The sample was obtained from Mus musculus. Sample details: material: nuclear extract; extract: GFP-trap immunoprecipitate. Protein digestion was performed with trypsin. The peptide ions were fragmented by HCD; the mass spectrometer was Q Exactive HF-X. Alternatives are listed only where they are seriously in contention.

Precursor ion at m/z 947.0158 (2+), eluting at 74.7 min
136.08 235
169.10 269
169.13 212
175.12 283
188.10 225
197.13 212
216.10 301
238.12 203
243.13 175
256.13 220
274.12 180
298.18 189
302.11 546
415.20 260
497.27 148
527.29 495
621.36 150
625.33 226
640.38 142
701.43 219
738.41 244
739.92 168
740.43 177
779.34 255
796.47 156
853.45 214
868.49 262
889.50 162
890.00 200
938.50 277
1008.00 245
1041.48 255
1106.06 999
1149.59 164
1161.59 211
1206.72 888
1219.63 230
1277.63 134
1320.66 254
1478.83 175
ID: DWLSGQPLKEVLPASPR
Estimated probability: 99%
Elemental formula: C86H137N23O25
Monoisotopic mass: 1892.0156 Da
Cleavages seen: 8 of 16
Organism: Mus musculus
Precursor neutral mass: 1892.017 Da
Order not fixed by the main ion series: S4-Q6, P7-K9, E10-V11, P13-P16
Fragment assignments:
- 175.12: y1
- 238.12: internal-PAS-18
- 256.13: internal-PAS
- 274.12: a2
- 302.11: b2
- 415.20: b3
- 527.29: y5
- 640.38: y6
- 739.92: y14(2+)
- 740.43: y14(2+) isotope
- 796.47: y15(2+)
- 868.49: y8
- 889.50: y16(2+)
- 890.00: y16(2+) isotope
- 938.50: precursor-17(2+)
- 1206.72: y11
- 1478.83: y14